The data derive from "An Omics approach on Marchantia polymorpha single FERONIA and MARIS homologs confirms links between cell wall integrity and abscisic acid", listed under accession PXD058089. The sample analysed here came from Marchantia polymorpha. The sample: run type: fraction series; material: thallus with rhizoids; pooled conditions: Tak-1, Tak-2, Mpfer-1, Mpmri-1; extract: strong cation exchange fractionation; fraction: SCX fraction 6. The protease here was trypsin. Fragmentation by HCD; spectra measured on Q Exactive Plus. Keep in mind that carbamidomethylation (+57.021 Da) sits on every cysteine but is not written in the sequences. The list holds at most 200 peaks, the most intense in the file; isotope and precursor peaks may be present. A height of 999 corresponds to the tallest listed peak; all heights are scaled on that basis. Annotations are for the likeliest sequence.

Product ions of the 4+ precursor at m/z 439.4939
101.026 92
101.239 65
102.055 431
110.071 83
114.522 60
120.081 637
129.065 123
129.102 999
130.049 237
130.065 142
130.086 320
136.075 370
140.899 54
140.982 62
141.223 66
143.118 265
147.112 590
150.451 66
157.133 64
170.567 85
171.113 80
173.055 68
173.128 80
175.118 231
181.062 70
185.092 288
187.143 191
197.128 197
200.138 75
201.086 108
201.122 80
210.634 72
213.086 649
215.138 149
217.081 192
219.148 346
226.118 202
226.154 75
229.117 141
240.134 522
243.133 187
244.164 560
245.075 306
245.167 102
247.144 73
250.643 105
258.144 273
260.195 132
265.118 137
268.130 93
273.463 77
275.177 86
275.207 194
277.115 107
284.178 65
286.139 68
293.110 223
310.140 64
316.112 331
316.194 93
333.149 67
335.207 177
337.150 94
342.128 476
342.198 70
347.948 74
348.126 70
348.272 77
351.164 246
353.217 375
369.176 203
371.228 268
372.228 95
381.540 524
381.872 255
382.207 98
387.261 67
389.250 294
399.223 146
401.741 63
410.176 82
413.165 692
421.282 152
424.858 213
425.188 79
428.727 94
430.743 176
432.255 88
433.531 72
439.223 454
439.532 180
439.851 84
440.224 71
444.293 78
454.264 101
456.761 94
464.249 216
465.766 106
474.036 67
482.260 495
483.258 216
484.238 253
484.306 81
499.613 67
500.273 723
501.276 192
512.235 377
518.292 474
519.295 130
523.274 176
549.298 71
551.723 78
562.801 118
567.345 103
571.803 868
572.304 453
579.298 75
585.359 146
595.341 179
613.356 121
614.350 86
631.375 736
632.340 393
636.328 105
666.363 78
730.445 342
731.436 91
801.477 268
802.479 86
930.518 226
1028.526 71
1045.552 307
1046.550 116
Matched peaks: 147.112 = y1 +K | 275.207 = y2 +K | 389.250 = y3 +N | 518.292 = y4 +E | 631.375 = y5 +I | 316.194 = y5²⁺ | 730.445 = y6 +V | 801.477 = y7 +A | 930.518 = y8 +E | 465.766 = y8²⁺ | 1045.552 = y9 +D | 523.274 = y9²⁺ | 571.803 = y10²⁺ +P | 381.540 = y10³⁺ | 258.144 = b2 +EK | 371.228 = b3 +L | 500.273 = b4 +E | 613.356 = b5 +I | 562.801 = b10²⁺ | 129.102 = y1-H2O | 130.086 = y1-NH3 | 614.350 = y5-NH3 | 456.761 = y8-H2O²⁺ | 1028.526 = y9-NH3 | 240.134 = b2-H2O | 353.217 = b3-H2O | 482.260 = b4-H2O | 595.341 = b5-H2O | 102.055 = a1 | 585.359 = a5 | 143.118 = internal AV-CO | 171.113 = internal AV | 185.092 = internal PD-CO | 201.086 = internal EA | 213.086 = internal PD | 215.138 = internal LE-CO | 217.081 = internal DE-CO | 243.133 = internal LE | 245.075 = internal DE | 316.112 = internal DEA | 342.128 = internal PDE | 413.165 = internal PDEA | 512.235 = internal PDEAV | 372.228 = b3 isotope | 381.872 = y10³⁺ isotope | 382.207 = y10³⁺ 2nd isotope | 501.276 = b4 isotope | 519.295 = y4 isotope | 572.304 = y10²⁺ isotope | 802.479 = y7 isotope | 1046.550 = y9 isotope
Peptide: EKLEIPDEAVIENKK (high, 99%)
Formula: C77H131N19O27
Theoretical neutral mass: 1753.9462 Da
Share of listed intensity explained: 59%
Backbone bonds with an ion: 13 of 14
Precursor neutral mass: 1753.946 Da
Order not shown by the fragments: E1-K2